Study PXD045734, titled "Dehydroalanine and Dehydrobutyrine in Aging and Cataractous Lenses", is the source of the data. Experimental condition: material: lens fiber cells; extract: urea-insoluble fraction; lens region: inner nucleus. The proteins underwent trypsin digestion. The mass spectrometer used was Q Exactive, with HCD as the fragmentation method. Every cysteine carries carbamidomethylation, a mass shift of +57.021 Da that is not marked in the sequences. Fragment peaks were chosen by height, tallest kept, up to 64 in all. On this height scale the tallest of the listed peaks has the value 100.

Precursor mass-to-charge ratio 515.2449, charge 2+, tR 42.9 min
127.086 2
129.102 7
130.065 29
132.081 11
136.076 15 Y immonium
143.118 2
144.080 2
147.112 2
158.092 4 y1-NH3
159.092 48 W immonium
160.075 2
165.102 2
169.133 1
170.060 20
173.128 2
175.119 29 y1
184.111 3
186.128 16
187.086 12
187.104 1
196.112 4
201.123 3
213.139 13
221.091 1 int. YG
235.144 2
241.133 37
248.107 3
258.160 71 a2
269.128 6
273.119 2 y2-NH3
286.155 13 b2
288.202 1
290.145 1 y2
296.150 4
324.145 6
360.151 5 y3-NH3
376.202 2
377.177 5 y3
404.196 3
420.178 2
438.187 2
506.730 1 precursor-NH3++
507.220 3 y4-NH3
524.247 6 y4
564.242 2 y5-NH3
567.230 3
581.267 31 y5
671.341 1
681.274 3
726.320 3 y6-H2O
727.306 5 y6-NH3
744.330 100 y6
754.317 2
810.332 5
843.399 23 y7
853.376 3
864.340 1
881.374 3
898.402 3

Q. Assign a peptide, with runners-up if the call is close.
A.
1) WVYGFSDR (0.99)

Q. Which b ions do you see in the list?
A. b2.